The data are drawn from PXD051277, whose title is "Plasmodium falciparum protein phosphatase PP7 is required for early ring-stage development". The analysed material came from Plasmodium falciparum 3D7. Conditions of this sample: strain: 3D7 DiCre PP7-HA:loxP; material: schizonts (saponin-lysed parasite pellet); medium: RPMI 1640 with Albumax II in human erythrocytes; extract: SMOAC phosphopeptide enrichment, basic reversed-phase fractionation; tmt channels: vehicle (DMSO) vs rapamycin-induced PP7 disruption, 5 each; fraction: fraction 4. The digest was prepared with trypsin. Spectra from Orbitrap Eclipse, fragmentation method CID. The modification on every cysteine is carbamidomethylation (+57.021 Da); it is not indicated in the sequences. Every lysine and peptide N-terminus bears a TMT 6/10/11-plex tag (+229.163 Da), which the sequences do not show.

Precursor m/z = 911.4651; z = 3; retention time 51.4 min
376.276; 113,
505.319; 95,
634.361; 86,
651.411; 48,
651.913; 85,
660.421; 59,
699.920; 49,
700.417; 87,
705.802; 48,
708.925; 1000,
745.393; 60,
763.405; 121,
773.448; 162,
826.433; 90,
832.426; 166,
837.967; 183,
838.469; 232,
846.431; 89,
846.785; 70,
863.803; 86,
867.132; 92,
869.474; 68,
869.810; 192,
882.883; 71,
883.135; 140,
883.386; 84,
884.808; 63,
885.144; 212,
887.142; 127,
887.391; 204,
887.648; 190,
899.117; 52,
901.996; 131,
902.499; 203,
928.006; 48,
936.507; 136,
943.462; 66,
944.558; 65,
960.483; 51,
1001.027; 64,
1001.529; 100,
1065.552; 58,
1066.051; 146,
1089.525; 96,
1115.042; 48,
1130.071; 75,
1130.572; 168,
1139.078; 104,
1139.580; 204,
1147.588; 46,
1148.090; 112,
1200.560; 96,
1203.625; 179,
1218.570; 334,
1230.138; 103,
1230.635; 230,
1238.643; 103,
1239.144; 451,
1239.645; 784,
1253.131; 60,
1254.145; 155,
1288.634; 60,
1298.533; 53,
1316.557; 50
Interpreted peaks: 376.276 -> y1+ | 505.319 -> y2+ | 634.361 -> y3+ | 651.411 -> b5++ | 699.920 -> b6-H2O++ | 700.417 -> b6-NH3++ | 708.925 -> b6++ | 745.393 -> y4-H2O+ | 763.405 -> y4+ | 773.448 -> b7++ | 832.426 -> y5-H3PO4+ | 837.967 -> b8++ | 838.469 -> b8++ M+1 | 901.996 -> b9++ | 902.499 -> b9++ M+1 | 936.507 -> b10-H3PO4++ | 944.558 -> b4+ | 960.483 -> y6-H3PO4+ | 1001.027 -> b11-H3PO4++ | 1001.529 -> b11-H3PO4++ M+1 | 1065.552 -> b12-H3PO4++ | 1089.525 -> y7-H3PO4+ | 1130.071 -> b13-H3PO4++ | 1130.572 -> b13-H3PO4++ M+1 | 1218.570 -> y8-H3PO4+ | 1298.533 -> y8-H2O+ | 1316.557 -> y8+
Possible identities:
1. NKNEKDEEQS[Phospho]EEEK, near certain, 98%
Calculated monoisotopic mass: 2731.3725 Da
Precursor error: +0.4 ppm
Matched intensity: 44%
Protein match: FHA domain-containing protein, putative (PF3D7_1307800, Q8IEN7)
Protein positions: 390-403
Order not shown by the fragments: N1-E4